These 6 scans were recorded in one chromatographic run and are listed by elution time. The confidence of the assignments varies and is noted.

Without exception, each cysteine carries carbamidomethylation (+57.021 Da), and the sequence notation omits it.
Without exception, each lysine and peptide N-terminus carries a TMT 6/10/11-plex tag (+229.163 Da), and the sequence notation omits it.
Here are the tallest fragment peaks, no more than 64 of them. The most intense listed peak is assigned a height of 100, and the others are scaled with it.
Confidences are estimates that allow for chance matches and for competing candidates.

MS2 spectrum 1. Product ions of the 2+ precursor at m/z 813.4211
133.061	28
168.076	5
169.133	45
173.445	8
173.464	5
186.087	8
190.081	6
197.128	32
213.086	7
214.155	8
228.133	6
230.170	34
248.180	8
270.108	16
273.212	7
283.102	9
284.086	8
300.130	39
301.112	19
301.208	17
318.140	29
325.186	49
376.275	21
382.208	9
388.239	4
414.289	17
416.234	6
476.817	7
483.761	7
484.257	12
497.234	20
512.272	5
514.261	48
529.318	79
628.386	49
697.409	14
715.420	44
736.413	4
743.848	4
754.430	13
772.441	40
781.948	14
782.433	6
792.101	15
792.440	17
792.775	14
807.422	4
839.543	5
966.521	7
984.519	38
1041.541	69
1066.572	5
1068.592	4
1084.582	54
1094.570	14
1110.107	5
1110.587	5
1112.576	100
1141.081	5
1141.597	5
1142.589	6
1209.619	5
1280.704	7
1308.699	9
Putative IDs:
  AIDVSGPDGAPVQGN [99%]
Modifications: only the fixed ones; Matched intensity: 80%
Peak labels:
mz,ion
133.061,y1
169.133,internal-PV-28
186.087,internal-QG
190.081,y2
197.128,internal-PV
213.086,internal-PD
228.133,internal-VQ
230.170,cleaved tag
270.108,internal-GPD
273.212,a1
300.130,y3-18
301.112,y3-17
301.208,b1
318.140,y3
325.186,internal-PVQ
382.208,internal-PVQG
414.289,b2
497.234,y5-17
514.261,y5
529.318,b3
628.386,b4
697.409,b5-18
715.420,b5
754.430,b6-18
772.441,b6
984.519,b8
1041.541,b9
1084.582,a10
1094.570,b10-18
1112.576,b10
1280.704,a12
1308.699,b12

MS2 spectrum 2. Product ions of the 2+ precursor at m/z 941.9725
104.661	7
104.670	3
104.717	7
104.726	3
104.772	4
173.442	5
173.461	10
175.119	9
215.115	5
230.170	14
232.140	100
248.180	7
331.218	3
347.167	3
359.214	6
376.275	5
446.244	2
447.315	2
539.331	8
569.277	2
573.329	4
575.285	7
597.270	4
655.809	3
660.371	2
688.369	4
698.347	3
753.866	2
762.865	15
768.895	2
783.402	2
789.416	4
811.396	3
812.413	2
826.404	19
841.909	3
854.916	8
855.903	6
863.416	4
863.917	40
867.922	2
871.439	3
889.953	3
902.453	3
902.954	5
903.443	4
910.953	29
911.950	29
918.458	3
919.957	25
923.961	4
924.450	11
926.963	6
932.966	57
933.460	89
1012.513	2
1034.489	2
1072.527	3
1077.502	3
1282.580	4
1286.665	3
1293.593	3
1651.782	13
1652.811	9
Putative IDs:
  ESELTPSNSNILDGR plus a sodium ion in place of a proton (+21.982 Da), site not determined [90%]
Peak labels:
mz,ion
175.119,y1
215.115,y2-17
230.170,cleaved tag
232.140,y2
331.218,a1
347.167,y3
359.214,b1
446.244,b2
569.277,a3
573.329,y5
597.270,b3
753.866,y14-18^2
762.865,y14^2
783.402,a5
811.396,b5
871.439,y8-17
932.966,p-18^2
933.460,p-17^2
1072.527,y10
1286.665,y12
1293.593,b10-17
1651.782,b13

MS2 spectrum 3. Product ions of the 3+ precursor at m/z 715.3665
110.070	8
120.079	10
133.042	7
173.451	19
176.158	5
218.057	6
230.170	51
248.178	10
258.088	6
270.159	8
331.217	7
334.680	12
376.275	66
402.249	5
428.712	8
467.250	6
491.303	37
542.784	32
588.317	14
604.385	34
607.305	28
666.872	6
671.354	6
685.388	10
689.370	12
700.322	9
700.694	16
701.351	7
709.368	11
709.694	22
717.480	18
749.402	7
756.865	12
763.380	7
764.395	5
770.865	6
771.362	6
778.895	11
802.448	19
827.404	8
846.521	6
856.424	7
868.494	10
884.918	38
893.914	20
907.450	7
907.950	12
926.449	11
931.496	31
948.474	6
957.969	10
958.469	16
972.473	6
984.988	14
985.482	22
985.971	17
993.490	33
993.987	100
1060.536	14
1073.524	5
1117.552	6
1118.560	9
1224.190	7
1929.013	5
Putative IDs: no confident match

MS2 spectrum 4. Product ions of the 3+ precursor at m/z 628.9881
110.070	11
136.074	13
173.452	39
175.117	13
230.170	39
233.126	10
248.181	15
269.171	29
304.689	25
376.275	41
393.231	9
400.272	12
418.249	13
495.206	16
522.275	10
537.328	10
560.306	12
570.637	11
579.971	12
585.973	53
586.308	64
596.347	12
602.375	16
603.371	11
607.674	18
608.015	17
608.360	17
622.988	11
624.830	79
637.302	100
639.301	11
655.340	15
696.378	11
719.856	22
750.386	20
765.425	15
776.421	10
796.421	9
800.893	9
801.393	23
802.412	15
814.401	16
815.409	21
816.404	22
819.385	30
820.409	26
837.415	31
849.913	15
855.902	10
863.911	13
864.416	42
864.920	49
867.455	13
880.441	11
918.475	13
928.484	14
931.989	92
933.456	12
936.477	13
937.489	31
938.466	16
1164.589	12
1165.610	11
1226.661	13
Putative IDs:
  YEDISVLGQRPVEE, carrying a sodium ion in place of a proton (+21.982 Da) at an undetermined site [90%]
Species: Arabidopsis thaliana
Peak labels:
mz,ion
136.074,Y immonium
230.170,cleaved tag
393.231,b1
495.206,y4
522.275,b2
622.988,p-18^3
624.830,y11^2
637.302,b3
750.386,b4
837.415,b5
918.475,b6-18
936.477,b6

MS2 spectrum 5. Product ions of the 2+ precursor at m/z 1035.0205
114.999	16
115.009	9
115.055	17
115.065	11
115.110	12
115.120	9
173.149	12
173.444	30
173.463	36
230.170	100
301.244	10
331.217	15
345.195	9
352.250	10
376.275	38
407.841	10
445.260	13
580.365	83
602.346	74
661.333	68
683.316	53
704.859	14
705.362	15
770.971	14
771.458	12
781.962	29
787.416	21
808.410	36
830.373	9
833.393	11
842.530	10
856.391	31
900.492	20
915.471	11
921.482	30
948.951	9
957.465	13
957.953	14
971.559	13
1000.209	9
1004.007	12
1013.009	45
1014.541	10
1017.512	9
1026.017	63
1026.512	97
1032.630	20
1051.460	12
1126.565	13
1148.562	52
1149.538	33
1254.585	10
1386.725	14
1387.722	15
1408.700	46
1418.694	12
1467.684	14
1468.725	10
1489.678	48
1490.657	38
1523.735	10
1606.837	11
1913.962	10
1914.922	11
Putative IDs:
  TNTDFLPYNGDGFK and a sodium ion in place of a proton (+21.982 Da), position not fixed by the fragments [90%]
Species: Arabidopsis thaliana
Peak labels:
mz,ion
230.170,cleaved tag
331.217,b1
376.275,y1
445.260,b2
580.365,y3
661.333,b4
704.859,y10^2
705.362,y10^2 M+1
808.410,b5
921.482,b6
1026.017,p-18^2
1026.512,p-17^2
1148.562,y8
1408.700,y10
1489.678,b11
1523.735,y11

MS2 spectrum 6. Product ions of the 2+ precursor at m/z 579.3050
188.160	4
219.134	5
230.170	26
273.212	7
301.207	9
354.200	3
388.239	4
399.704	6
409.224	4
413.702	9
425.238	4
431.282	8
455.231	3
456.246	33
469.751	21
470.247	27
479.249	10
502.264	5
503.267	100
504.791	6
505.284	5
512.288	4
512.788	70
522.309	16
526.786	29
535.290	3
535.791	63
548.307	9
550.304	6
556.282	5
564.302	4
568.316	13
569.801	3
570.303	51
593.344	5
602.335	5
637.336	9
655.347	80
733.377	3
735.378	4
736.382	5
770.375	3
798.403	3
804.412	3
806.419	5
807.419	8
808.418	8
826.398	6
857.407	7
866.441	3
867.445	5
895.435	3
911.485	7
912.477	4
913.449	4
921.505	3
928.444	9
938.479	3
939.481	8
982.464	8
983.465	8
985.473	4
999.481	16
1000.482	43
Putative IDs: no confident match

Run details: Species of origin: Arabidopsis thaliana. Quantitative proteomics of Arabidopsis thaliana seedlings comparing the gr1 mutant with wild type. Samples were TMT 6-plex labelled, pooled and fractionated by high pH reverse-phase HPLC, so each run is one fraction of the mixed sample. Sample details: material: seedling. Digestion was done with trypsin. Data were collected with HCD fragmentation on Q Exactive.